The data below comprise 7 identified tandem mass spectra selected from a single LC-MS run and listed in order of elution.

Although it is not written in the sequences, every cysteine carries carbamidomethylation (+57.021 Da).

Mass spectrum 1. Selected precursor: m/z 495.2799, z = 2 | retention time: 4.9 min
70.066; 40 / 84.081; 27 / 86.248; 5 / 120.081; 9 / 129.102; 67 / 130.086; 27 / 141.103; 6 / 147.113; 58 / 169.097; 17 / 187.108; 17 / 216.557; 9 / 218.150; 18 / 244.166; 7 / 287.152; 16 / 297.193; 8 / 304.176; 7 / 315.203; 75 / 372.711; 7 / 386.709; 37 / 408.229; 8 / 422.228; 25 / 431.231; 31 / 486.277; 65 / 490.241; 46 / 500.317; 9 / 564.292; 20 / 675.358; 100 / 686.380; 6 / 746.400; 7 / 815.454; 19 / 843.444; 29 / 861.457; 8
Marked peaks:
147.113: y1 +K
218.150: y2 +A
315.203: y3 +P
500.317: y5 +GK
686.380: y7 +AD
304.176: b2 +FR
490.241: b4 +AD
675.358: b6 +GK
386.709: b7++ +P
843.444: b8 +A
422.228: b8++
129.102: y1-H2O
130.086: y1-NH3
297.193: y3-H2O
287.152: b2-NH3
815.454: a8
486.277: prec-H2O++
141.103: internal PA-CO
169.097: internal PA
70.066: Imm-P
84.081: Imm-K-NH3
120.081: Imm-F
Candidate: FRADGKPAK - 99%
Mods: none | Backbone bonds with an ion: 5 of 8 | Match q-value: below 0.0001

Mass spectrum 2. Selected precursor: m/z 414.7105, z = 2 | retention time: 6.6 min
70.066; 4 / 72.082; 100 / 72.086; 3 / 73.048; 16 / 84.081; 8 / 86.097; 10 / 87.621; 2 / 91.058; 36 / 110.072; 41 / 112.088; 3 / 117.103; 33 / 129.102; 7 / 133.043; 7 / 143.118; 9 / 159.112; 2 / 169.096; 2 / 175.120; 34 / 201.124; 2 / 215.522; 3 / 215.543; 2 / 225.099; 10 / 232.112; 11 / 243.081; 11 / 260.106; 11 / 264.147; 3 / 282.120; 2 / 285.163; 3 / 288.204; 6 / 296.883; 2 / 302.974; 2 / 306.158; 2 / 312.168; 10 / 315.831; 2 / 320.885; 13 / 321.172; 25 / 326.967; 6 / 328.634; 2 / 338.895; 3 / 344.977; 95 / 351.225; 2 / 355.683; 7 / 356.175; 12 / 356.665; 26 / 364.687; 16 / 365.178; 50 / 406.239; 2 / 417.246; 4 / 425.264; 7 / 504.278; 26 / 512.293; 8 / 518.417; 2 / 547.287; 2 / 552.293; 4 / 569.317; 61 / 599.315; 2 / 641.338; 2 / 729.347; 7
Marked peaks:
175.120: y1 +R
288.204: y2 +L
425.264: y3 +H
512.293: y4 +S
569.317: y5 +G
285.163: y5++
729.347: y6 +C
365.178: y6++
260.106: b2 +VC
552.293: y5-NH3
356.175: y6-H2O++
356.665: y6-NH3++
232.112: a2
225.099: internal SH
282.120: internal GSH
72.082: Imm-V
86.097: Imm-L/I
110.072: Imm-H
112.088: Imm-R-NH3
133.043: Imm-C(cam)
Candidate: VCGSHLR - 99%
Mods: only the fixed ones | Backbone bonds with an ion: 6 of 6 | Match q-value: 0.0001

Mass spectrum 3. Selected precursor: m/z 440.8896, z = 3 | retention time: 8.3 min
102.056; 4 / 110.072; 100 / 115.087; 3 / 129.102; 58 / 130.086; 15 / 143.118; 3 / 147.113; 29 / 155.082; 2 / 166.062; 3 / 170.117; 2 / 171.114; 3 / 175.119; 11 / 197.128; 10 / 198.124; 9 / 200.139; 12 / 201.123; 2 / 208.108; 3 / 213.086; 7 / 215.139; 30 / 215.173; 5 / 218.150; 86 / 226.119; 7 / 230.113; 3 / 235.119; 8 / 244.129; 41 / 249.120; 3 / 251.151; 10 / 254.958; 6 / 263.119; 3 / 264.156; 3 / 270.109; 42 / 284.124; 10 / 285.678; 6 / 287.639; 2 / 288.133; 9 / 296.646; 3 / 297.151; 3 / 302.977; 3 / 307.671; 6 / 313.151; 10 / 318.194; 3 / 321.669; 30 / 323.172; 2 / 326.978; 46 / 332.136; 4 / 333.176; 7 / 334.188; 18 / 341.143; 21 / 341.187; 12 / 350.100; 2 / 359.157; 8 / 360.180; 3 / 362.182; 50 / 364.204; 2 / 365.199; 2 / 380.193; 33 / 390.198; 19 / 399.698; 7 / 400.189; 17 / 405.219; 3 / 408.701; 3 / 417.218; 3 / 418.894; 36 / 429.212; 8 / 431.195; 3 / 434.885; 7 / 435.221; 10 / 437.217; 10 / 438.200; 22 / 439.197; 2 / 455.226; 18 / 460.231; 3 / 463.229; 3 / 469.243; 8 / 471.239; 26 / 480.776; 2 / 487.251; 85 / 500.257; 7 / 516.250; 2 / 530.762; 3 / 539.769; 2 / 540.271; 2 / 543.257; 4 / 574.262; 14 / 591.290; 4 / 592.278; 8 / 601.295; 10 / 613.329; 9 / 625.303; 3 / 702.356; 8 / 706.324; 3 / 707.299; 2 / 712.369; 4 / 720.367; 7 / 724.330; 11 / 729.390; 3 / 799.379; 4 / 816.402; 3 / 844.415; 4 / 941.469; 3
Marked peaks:
147.113: y1 +K
218.150: y2 +A
333.176: y3 +D
390.198: y4 +G
487.251: y5 +P
244.129: y5++
601.295: y6 +N
729.390: y7 +K
365.199: y7++
844.415: y8 +D
941.469: y9 +P
471.239: y9++
539.769: y10++ +H
360.180: y10+++
380.193: b3 +ELH
592.278: b5 +PD
720.367: b6 +K
129.102: y1-H2O
130.086: y1-NH3
200.139: y2-H2O
201.123: y2-NH3
469.243: y5-H2O
712.369: y7-NH3
530.762: y10-H2O++
362.182: b3-H2O
574.262: b5-H2O
702.356: b6-H2O
816.402: b7-H2O
408.701: b7-H2O++
543.257: b10-H2O++
102.056: a1
215.139: a2
434.885: prec-H2O+++
155.082: internal PG
213.086: internal PD
235.119: internal HP
251.151: internal LH
270.109: internal PGD
341.143: internal PGDA
455.226: internal PDKN
463.229: internal LHPD
110.072: Imm-H
435.221: prec-H2O+++ M+1
540.271: y10++ M+1
Candidate: ELHPDKNPGDAK - 99%
Mods: none | Backbone bonds with an ion: 10 of 11 | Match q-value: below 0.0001

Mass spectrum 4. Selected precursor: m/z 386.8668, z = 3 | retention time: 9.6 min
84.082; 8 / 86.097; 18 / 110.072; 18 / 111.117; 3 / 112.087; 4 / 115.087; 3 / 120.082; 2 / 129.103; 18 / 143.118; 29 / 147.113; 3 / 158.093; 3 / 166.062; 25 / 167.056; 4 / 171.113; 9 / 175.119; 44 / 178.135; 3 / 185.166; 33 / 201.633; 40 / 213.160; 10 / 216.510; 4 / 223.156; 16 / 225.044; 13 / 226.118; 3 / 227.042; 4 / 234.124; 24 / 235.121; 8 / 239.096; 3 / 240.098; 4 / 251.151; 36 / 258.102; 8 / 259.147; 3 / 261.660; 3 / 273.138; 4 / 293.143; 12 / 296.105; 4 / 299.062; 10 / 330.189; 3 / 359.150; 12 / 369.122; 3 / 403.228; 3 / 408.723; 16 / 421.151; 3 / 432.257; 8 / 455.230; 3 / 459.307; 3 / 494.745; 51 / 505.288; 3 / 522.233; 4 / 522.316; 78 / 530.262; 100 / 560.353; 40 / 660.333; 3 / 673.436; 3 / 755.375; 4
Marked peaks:
175.119: y1 +R
403.228: y3 +VE
660.333: y6 +AGE
408.723: y7++ +R
494.745: y9++ +GD
530.262: y10++ +A
171.113: b2 +VA
158.093: y1-NH3
143.118: a2
112.087: Imm-R-NH3
Candidate: VAGDRAGEVER - 99%
Mods: none | Backbone bonds with an ion: 6 of 10 | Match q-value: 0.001

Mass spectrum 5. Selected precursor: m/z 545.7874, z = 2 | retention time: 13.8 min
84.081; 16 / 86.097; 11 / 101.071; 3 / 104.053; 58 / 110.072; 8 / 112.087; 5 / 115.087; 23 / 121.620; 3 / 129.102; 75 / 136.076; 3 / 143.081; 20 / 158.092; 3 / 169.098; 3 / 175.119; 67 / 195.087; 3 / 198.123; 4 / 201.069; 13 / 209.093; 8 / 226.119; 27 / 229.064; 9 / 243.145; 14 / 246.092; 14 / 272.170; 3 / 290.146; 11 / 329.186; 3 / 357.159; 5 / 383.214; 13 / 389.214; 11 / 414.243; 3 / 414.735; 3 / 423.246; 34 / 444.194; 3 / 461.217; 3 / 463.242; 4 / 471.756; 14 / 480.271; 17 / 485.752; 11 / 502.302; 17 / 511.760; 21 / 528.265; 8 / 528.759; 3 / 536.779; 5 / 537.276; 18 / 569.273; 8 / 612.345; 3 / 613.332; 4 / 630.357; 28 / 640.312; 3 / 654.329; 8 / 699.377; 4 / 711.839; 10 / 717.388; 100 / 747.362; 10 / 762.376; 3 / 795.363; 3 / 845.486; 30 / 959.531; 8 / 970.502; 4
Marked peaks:
175.119: y1 +R
290.146: y2 +D
389.214: y3 +V
502.302: y4 +L
630.357: y5 +Q
717.388: y6 +S
845.486: y7 +K
423.246: y7++
959.531: y8 +N
480.271: y8++
246.092: b2 +MN
461.217: b4 +KS
158.092: y1-NH3
612.345: y5-H2O
613.332: y5-NH3
699.377: y6-H2O
414.243: y7-H2O++
414.735: y7-NH3++
471.756: y8-NH3++
229.064: b2-NH3
357.159: b3-NH3
444.194: b4-NH3
536.779: prec-H2O++
537.276: prec-NH3++
243.145: internal NK
84.081: Imm-K-NH3
86.097: Imm-L/I
101.071: Imm-Q
104.053: Imm-M
112.087: Imm-R-NH3
Candidate: MNKSQLVDR - 99%
Mods: none | Backbone bonds with an ion: 8 of 8 | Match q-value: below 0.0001

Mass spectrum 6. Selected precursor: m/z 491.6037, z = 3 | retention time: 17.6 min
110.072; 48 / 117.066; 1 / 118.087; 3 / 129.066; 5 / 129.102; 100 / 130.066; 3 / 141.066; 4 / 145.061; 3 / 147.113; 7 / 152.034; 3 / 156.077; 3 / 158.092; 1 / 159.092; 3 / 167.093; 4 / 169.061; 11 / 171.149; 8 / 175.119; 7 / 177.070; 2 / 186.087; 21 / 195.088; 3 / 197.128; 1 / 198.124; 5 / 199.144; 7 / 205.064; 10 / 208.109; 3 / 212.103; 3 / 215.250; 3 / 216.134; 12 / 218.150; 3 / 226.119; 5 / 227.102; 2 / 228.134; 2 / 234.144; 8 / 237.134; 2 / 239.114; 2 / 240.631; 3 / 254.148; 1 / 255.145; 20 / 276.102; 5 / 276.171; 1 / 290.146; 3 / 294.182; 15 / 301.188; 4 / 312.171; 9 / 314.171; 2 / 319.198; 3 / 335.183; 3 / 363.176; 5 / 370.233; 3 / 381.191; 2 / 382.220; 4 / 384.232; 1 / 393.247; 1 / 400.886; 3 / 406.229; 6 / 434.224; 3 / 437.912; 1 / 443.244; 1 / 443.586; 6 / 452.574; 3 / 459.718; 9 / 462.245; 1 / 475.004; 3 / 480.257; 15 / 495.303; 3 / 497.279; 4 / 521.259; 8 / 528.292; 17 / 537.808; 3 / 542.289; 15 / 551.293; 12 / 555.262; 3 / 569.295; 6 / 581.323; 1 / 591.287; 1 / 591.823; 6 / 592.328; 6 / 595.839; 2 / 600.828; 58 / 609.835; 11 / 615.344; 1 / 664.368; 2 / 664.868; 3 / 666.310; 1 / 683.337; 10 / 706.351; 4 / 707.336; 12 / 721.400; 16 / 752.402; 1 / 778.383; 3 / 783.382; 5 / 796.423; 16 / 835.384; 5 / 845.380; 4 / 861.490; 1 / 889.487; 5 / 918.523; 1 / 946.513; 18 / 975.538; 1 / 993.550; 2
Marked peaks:
118.087: y1 +V
255.145: y2 +H
312.171: y3 +G
480.257: y5 +PA
240.631: y5++
706.351: y7 +PE
975.538: y9 +RL
600.828: y11++ +PQ
400.886: y11+++
443.586: y12+++ +K
145.061: b2 +GS
384.232: b7++
993.550: b9 +PE
497.279: b9++
581.323: b11++ +PA
609.835: b12++ +G
237.134: y2-H2O
591.287: y6-H2O
591.823: y11-H2O++
117.066: a2
226.119: internal PAG
363.176: internal PAGH
382.220: internal PQR
495.303: internal PQRL
721.400: internal PQRLPE
110.072: Imm-H
592.328: y11-H2O++ M+1
Candidate: GSKPQRLPEPAGHV - 99%
Mods: none | Backbone bonds with an ion: 8 of 13 | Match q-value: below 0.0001
Probable second peptide in the scan: GQLNYSTAK, 2+, precursor 491.25. Ions: y1 147.113, b2 186.087, y2 218.150, y3 319.198, y4 406.229, y5 569.295, y6 683.337, y7 796.423

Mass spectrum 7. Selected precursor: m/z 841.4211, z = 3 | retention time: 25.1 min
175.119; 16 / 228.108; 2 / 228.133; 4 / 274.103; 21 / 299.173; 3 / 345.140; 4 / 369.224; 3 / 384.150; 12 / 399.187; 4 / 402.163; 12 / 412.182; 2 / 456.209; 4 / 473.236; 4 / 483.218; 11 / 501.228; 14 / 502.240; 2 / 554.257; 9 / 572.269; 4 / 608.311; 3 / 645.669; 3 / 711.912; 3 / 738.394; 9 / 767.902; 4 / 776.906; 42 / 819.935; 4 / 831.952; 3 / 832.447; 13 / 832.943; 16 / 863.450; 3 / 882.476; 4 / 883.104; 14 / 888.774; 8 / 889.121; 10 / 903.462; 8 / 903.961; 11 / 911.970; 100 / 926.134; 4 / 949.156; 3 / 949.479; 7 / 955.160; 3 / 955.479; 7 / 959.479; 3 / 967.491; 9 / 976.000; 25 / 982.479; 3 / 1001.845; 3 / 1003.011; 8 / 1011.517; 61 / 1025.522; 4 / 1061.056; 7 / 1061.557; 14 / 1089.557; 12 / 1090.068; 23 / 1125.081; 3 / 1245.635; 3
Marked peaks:
175.119: y1 +R
369.224: y3 +PP
738.394: y16++
819.935: y17++ +Y
863.450: y18++ +S
911.970: y19++ +P
976.000: y20++ +Q
1011.517: y21++ +A
1061.056: y22++ +V
1089.557: y23++ +G
1125.081: y24++ +A
274.103: b3 +TGD
345.140: b4 +A
402.163: b5 +G
501.228: b6 +V
572.269: b7 +A
903.462: y19-NH3++
967.491: y20-NH3++
1003.011: y21-NH3++
384.150: b5-H2O
483.218: b6-H2O
554.257: b7-H2O
473.236: a6
228.133: internal AGV
299.173: internal VAQ
903.961: y19-NH3++ M+1
1061.557: y22++ M+1
1090.068: y23++ M+1
Candidate: TGDAGVAQPSYGTHAGGGGGVTVRPPR - 90%
Mods: none | Backbone bonds with an ion: 11 of 26 | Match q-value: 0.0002

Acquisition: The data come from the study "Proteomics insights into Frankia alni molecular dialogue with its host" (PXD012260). The sample originates from Frankia alni ACN14a. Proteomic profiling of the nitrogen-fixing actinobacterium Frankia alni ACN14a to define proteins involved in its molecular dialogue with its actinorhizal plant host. Protein digestion was performed with trypsin. Acquisition was done on Q Exactive.